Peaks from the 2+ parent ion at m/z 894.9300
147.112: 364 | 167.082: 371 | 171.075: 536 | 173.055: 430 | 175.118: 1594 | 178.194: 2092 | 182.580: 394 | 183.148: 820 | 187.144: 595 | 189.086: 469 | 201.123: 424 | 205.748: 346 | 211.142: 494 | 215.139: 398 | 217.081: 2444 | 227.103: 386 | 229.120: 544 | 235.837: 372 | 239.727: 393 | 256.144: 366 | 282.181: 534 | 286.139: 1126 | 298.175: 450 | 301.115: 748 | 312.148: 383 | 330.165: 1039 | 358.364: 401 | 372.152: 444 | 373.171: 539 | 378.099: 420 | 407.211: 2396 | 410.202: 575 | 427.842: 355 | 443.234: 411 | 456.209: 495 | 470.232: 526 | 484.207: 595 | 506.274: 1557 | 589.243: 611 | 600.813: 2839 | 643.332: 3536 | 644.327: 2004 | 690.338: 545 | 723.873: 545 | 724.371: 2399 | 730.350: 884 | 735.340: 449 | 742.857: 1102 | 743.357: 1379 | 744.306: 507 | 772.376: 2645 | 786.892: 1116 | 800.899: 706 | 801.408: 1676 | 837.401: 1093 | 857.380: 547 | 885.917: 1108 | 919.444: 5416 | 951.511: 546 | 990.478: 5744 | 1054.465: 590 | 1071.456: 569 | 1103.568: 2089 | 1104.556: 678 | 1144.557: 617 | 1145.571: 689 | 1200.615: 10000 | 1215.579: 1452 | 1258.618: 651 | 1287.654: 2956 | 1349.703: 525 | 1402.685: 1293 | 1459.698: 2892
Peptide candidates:
1) TDLGDSPLAFEHVMTR | firm, 99%
Modified residues: none | Formula: C77H121N21O26S | Mass error: -3.2 ppm | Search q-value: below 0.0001 | Organism: Homo sapiens | Observed mass: 1787.845 Da | Order not shown by the fragments: T1-D2, V13-T15
Peak identities: 175.12 [y1], 506.27 [y4], 643.33 [y5], 772.38 [y6], 919.44 [y7], 990.48 [y8], 1103.57 [y9], 1200.62 [y10], 600.81 [y10²⁺], 1287.65 [y11], 644.33 [y11²⁺], 1402.69 [y12], 1459.70 [y13], 730.35 [y13²⁺], 786.89 [y14²⁺], 217.08 [b2], 330.17 [b3], 589.24 [b6], 484.21 [b5-H2O], 189.09 [a2], 885.92 [parent-H2O²⁺], 173.06 [internal GD], 183.15 [internal PL-CO], 201.12 [internal DL-CO], 211.14 [internal PL], 229.12 [internal DL], 282.18 [internal PLA], 286.14 [internal DLG], 298.18 [internal SPL], 373.17 [internal LGDS]

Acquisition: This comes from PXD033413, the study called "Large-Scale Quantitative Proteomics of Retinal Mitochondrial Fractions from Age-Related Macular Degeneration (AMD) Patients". The specimen is from Homo sapiens. The sample: material: retinal pigment epithelium, organelle-enriched fraction; clinical group: early AMD (Minnesota Grading System stage 2). Enzyme used for proteolysis: trypsin. Spectra from Orbitrap Fusion Lumos.